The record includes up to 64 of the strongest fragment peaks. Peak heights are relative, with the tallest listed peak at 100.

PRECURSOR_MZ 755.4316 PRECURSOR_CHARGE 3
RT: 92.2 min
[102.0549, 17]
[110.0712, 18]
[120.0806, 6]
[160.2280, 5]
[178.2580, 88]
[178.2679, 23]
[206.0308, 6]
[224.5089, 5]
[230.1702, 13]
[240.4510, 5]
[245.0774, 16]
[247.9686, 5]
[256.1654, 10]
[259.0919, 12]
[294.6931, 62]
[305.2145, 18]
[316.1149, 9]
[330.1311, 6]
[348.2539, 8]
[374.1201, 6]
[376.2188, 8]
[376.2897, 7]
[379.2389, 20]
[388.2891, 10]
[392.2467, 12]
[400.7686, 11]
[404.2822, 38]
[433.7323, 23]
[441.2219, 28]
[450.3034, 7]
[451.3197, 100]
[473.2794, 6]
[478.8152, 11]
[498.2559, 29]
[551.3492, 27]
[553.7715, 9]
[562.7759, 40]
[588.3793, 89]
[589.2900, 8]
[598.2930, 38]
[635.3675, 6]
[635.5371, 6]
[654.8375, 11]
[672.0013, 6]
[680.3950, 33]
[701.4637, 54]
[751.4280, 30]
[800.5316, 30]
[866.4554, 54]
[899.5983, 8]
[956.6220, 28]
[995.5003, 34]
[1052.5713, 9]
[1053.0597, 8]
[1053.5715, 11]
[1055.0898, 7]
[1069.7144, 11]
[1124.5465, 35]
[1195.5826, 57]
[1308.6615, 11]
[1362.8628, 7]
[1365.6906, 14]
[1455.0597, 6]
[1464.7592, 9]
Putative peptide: [+304.2071]-VFEAN[+0.9840]EEALGVVLHK[+304.2071]
Certainty: confident
PTMs: a TMTpro tag on the N-terminus, deamidation on N5 and a TMTpro tag on K15
Elemental formula: C91[13C]14H168N20[15N]4O30
Theoretical neutral mass: 2263.2709 Da
Backbone bonds with an ion: 14 of 14
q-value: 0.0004
From protein: Mitochondrial import inner membrane translocase subunit TIM44 (Timm44, O35857)
Protein positions: 223-237
Taxon: Mus musculus
Precursor neutral mass: 2263.273 Da
Peak assignments: 102.0549 imm. E; 110.0712 imm. H; 120.0806 imm. F; 245.0774 internal-N[+0.9840]E; 256.1654 internal-GVV; 259.0919 internal-EE; 294.6931 y2²⁺; 305.2145 whole tag; 316.1149 internal-EAN[+0.9840]; 330.1311 internal-EEA; 374.1201 internal-N[+0.9840]EE; 376.2897 a1; 400.7686 y4²⁺; 404.2822 b1; 450.3034 y5²⁺; 451.3197 y1; 478.8152 y6²⁺; 551.3492 b2; 588.3793 y2; 680.3950 b3; 701.4637 y3; 751.4280 b4; 800.5316 y4; 866.4554 b5; 899.5983 y5; 956.6220 y6; 995.5003 b6; 1069.7144 y7; 1124.5465 b7; 1195.5826 b8; 1308.6615 b9; 1365.6906 b10; 1464.7592 b11

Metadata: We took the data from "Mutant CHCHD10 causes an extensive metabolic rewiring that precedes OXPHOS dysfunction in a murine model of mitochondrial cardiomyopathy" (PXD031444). The sample was taken from Mus musculus. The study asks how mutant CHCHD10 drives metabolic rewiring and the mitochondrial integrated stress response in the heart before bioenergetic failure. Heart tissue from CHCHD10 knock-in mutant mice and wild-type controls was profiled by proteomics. The sample: material: heart. The proteins underwent trypsin digestion. Spectra were recorded on Orbitrap Fusion Lumos using HCD fragmentation.